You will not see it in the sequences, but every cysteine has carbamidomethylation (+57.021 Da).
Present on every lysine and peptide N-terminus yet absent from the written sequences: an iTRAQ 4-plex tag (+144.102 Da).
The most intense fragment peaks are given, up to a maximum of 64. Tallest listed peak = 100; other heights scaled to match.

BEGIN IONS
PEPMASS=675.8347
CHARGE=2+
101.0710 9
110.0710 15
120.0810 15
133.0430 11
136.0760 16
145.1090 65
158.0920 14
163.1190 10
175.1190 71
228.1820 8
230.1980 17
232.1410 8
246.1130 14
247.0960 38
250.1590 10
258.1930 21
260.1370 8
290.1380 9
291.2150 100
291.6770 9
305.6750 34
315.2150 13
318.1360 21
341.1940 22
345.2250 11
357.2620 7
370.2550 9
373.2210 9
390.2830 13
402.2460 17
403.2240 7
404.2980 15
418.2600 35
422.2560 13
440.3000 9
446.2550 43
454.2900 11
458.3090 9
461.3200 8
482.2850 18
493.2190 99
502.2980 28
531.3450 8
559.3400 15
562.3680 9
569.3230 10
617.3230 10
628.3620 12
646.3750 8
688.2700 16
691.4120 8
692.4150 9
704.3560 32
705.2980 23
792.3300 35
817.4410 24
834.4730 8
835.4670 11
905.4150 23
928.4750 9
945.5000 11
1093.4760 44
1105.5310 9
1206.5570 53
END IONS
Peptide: LGMLSPDGTCR
Est. probability: 99%
Also possible: none found
Mods: only the fixed ones
Chemical formula: C52[13C]3H95N16[15N]O18S2
Calculated mass: 1349.6553 Da
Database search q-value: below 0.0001
Protein's organism: Mus musculus
Measured neutral mass: 1349.655 Da
Order taken from the database: P6-D7, G8-C10
Matched peaks: 493.2190 y4+; 175.1190 y1+; 145.1090 intact tag; 1093.4760 y10+; 446.2550 b3+; 792.3300 y7+; 418.2600 a3+; 905.4150 y8+; 705.2980 y6+; 258.1930 b1+; 230.1980 a1+; 688.2700 y6-NH3+; 559.3400 b4+; 158.0920 y1-NH3+; 315.2150 b2+; 628.3620 b5-H2O+; 133.0430 Imm-C(cam); 531.3450 a4+; 646.3750 b5+

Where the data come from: Derived from Mus musculus. Experimental condition: material: sperm; itraq mix: Cmtm4 knockout and wild type. The sample was digested using trypsin. These spectra were measured on Q Exactive.